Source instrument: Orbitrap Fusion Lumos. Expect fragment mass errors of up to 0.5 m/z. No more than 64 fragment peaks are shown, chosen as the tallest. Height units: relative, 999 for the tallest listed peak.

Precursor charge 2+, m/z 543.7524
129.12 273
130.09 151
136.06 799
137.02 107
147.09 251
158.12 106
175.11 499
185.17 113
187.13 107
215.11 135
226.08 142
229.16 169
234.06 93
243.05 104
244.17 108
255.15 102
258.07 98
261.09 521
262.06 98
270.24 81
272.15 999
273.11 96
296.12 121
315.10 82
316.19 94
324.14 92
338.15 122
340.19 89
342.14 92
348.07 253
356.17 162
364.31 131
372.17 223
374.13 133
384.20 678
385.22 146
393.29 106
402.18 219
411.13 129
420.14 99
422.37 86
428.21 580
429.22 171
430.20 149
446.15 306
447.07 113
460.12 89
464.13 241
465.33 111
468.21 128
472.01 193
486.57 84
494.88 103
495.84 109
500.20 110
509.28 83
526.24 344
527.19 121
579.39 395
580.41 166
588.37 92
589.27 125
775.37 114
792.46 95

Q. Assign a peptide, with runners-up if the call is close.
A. (+42.01)-NVAFERT(+79.97)K
Match confidence: good

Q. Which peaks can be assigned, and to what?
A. 129.12 a1 or y1-H2O, 147.09 y1, 494.88 precursor-H3PO4(2+)

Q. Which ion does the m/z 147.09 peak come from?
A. The signal at m/z 147.09 is annotated y1: the last residue (K), charge 1+.

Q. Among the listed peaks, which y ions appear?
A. y1.

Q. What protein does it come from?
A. Ankyrin repeat domain-containing protein 13A (Ankrd13a, Q80UP5), residues 240 to 247.